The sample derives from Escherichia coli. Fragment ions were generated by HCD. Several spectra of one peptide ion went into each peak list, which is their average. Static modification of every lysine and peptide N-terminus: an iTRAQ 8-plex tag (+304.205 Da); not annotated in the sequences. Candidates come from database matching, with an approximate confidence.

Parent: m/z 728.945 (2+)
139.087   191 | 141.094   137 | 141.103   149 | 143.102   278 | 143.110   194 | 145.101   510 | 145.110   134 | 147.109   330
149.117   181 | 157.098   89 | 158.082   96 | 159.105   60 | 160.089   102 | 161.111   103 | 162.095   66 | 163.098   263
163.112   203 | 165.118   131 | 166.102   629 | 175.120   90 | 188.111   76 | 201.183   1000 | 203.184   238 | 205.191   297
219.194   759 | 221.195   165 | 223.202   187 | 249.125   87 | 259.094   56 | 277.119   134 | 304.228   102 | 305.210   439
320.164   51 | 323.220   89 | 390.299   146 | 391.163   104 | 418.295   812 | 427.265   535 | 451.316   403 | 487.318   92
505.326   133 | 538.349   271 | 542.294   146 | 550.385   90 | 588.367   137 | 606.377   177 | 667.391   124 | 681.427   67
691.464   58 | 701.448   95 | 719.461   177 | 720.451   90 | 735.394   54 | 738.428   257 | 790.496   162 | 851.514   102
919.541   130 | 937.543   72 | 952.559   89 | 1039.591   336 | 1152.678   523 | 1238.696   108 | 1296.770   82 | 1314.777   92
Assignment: ISTIAESK [high, 99%]
Mods: only the fixed ones; Chemical formula: C50[13C]14H113N15[15N]2O20; Residues the ladder does not order: none
Labelled peaks:
139.087   191 [?] | 141.094   137 [?] | 141.103   149 [?] | 143.102   278 [?] | 143.110   194 [?] | 145.101   510 [?] | 145.110   134 [?] | 147.109   330 [?]
149.117   181 [?] | 157.098   89 [?] | 158.082   96 [?] | 159.105   60 [?] | 160.089   102 [?] | 161.111   103 [?] | 162.095   66 [?] | 163.098   263 [?]
163.112   203 [?] | 165.118   131 [?] | 166.102   629 [?] | 175.120   90 [?] | 188.111   76 [?] | 201.183   1000 [?] | 203.184   238 [?] | 205.191   297 [?]
219.194   759 [?] | 221.195   165 [?] | 223.202   187 [?] | 249.125   87 [?] | 259.094   56 [?] | 277.119   134 [?] | 304.228   102 [?] | 305.210   439 [cleaved tag]
320.164   51 [?] | 323.220   89 [?] | 390.299   146 [a1] | 391.163   104 [?] | 418.295   812 [b1] | 427.265   535 [?] | 451.316   403 [y1] | 487.318   92 [b2-H2O]
505.326   133 [b2] | 538.349   271 [y2] | 542.294   146 [?] | 550.385   90 [?] | 588.367   137 [b3-H2O] | 606.377   177 [b3] | 667.391   124 [y3] | 681.427   67 [?]
691.464   58 [a4] | 701.448   95 [b4-H2O] | 719.461   177 [b4] | 720.451   90 [?] | 735.394   54 [?] | 738.428   257 [y4] | 790.496   162 [b5] | 851.514   102 [y5]
919.541   130 [b6] | 937.543   72 [?] | 952.559   89 [y6] | 1039.591   336 [y7] | 1152.678   523 [?] | 1238.696   108 [?] | 1296.770   82 [?] | 1314.777   92 [?]